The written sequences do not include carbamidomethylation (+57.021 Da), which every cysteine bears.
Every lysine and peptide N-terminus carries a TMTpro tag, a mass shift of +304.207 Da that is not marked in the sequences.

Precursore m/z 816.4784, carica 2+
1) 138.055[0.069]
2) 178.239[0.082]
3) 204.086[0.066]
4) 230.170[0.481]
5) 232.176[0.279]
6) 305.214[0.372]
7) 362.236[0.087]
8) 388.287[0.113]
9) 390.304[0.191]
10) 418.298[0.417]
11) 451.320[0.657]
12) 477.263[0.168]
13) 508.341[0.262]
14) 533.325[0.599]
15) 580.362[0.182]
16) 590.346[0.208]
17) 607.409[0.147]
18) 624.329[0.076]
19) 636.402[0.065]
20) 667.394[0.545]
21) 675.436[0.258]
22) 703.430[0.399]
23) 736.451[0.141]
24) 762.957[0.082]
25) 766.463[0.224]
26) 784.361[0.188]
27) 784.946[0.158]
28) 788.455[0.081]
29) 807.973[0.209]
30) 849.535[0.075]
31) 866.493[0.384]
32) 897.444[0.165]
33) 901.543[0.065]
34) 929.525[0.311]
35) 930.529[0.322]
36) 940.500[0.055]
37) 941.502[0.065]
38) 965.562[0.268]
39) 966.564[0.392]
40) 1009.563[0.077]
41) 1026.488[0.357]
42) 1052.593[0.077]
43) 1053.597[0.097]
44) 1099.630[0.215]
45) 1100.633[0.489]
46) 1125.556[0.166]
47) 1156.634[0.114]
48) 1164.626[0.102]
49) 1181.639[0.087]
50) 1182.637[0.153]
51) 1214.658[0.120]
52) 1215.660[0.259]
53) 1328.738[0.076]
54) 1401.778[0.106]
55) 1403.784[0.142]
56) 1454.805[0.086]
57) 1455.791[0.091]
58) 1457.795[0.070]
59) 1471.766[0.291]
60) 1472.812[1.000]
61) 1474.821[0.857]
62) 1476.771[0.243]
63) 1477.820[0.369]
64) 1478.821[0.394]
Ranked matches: {"LDGIYVSEK": "99%"}
Chemical formula: C62[13C]14H124N12[15N]4O22
Precursor mass error: -0.3 ppm
Intensity explained: 40%
From protein: Large ribosomal subunit protein uL6 (RPL9, P32969)
Location: 176-184
Protein's organism: Homo sapiens
Interpreted peaks: y1 = 451.320; y2 = 580.362; y3 = 667.394; y4 = 766.463; y5 = 929.525; y7 = 1099.630; y8 = 1214.658; b1 = 418.298; b2 = 533.325; b3 = 590.346; b4 = 703.430; b5 = 866.493; b6 = 965.562; b7 = 1052.593; b8 = 1181.639; a1 = 390.304; a4 = 675.436; whole tag = 305.214; y5+i = 930.529; b7+i = 1053.597

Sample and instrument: Sample: Homo sapiens. The sample: strain: GSC456; material: glioblastoma stem cells; health: glioblastoma; fraction: 04. Proteins were proteolysed with trypsin. The measurements used Orbitrap Fusion Lumos as the mass spectrometer and HCD for fragmentation.